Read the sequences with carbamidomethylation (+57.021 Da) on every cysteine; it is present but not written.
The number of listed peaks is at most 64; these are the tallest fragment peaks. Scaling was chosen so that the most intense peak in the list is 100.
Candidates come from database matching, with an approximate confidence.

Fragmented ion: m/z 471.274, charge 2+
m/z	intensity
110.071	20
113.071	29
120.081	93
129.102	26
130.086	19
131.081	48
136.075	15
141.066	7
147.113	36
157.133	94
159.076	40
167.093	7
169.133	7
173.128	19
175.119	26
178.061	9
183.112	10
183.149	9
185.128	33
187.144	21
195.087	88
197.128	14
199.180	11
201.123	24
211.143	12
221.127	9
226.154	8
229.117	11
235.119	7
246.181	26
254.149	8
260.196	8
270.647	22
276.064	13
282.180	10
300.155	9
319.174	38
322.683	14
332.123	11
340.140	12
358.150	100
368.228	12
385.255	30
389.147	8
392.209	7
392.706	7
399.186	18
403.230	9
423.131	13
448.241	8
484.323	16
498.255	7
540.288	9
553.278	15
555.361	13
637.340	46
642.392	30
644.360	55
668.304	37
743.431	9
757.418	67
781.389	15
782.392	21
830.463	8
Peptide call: ALDSAVPLR
How sure: confident
Matched intensity: 22%
Bond coverage: 6 of 8
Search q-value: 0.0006
Measured neutral mass: 940.533 Da
Fragment ions:
157.13 a2
175.12 y1
185.13 b2
300.16 b3
368.23 y3-NH3
385.26 y3
484.32 y4
555.36 y5
642.39 y6
757.42 y7

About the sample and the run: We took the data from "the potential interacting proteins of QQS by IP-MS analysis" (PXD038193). The sample is from Arabidopsis thaliana. Conditions of this sample: material: anthers; time: flower stage 12-15; genotype: QQS overexpression (35S:QQS-Flag); extract: anti-FLAG immunoprecipitation. Protease for the digest: trypsin. Mass spectrometer LTQ, fragmentation HCD.